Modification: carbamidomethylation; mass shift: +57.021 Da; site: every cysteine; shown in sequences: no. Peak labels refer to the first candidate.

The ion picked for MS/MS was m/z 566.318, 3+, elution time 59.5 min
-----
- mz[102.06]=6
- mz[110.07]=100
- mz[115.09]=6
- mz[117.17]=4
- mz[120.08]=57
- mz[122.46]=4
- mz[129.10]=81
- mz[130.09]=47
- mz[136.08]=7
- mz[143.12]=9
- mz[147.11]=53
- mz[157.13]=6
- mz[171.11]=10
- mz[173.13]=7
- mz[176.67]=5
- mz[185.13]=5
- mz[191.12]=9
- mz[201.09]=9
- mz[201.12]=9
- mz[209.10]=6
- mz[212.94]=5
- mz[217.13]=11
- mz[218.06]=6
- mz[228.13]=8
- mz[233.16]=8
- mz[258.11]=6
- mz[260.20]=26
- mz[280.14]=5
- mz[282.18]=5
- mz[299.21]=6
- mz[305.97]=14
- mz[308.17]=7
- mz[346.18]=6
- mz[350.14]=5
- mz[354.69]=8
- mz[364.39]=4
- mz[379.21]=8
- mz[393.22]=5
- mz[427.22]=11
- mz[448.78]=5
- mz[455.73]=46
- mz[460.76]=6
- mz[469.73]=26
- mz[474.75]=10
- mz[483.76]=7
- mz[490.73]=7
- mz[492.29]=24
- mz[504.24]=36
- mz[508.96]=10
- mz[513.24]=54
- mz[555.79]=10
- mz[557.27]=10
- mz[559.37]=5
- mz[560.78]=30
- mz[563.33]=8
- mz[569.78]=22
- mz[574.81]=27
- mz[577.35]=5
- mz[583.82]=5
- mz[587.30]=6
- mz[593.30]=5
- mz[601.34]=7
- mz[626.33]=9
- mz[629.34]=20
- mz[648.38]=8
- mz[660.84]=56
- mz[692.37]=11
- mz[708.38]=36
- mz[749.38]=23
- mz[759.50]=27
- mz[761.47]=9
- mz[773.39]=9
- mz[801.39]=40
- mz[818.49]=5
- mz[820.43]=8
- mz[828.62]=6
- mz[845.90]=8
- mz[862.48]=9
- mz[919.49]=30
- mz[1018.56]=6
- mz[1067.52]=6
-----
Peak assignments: 110.07 -> H immonium; 129.10 -> y1-H2O; 120.08 -> F immonium; 660.84 -> b12-H2O++; 513.24 -> b9++; 147.11 -> y1; 130.09 -> y1-NH3; 801.39 -> b7; 504.24 -> b9-H2O++; 560.78 -> b10-H2O++; 759.50 -> y7; 469.73 -> b8++; 260.20 -> y2; 569.78 -> b10++; 557.27 -> b5; 508.96 -> y13+++; 773.39 -> a7; 201.12 -> internal SI; 626.33 -> b11++; 173.13 -> internal SI-CO; 102.06 -> E immonium; 448.78 -> y8++; 559.37 -> y5
Call: GDVREPFHSILSVLK
Reliability: confident
Modified residues: none
Formula: C77H125N21O22
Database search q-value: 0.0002
Source protein: NAD(P)H-hydrate epimerase (NAXE, Q8NCW5)
Neutral mass: 1695.932 Da
Residues the ladder does not order: G1-D2, V3-E5, P6-F7, S12-V13

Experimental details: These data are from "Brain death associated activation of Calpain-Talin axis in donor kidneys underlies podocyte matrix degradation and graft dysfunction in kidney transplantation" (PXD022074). This one is from Homo sapiens. Sample conditions: run type: fraction series; material: kidney cortex biopsy, pooled; fraction: gel slice 19. Cleaved with trypsin. Recorded on Q Exactive HF.